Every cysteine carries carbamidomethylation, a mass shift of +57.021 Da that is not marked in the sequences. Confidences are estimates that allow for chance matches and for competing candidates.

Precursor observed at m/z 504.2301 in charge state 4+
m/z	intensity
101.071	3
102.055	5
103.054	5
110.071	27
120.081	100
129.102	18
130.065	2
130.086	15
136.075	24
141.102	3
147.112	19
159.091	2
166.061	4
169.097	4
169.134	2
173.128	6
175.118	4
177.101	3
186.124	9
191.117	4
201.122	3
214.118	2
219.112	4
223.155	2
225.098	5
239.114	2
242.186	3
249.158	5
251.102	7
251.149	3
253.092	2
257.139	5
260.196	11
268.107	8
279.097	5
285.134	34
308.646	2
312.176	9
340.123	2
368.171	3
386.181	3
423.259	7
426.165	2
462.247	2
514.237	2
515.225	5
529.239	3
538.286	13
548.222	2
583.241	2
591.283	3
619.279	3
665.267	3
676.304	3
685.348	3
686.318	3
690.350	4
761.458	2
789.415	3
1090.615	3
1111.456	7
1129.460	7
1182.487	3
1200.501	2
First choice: FHTEFQSHDAEFDYLK (near certain)
PTMs: none
Calculated mass: 2012.8905 Da
Precursor error: +0.4 ppm
Matched intensity: 74%
Source protein: Protein phosphatase PP2A regulatory subunit B (DASC09_053790, A0AAV5QU64)
Location: 73-88
Observed mass: 2012.891 Da
Annotation: 147.112 y1 +K, 260.196 y2 +L, 423.259 y3 +Y, 538.286 y4 +D, 685.348 y5 +F, 285.134 b2 +FH, 386.181 b3 +T, 515.225 b4 +E, 1129.460 b9, 1200.501 b10 +A, 129.102 y1-H2O, 130.086 y1-NH3, 242.186 y2-H2O, 368.171 b3-H2O, 1111.456 b9-H2O, 1182.487 b10-H2O, 257.139 a2, 225.098 int(SH), 239.114 int(HT), 251.102 int(DY-CO), 253.092 int(HD), 279.097 int(DY), 340.123 int(SHD), 426.165 int(FDY), 101.071 Q immonium, 102.055 E immonium, 110.071 H immonium, 120.081 F immonium, 136.075 Y immonium

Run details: The material is from Saccharomycopsis capsularis. Conditions of this sample: strain: CBS5638; material: cells; time: 3 days (vegetative growth); medium: YPD agar. Protease for the digest: trypsin. Tandem mass spectra were obtained on Q Exactive. Note that fragments of known charge are reported as if singly charged.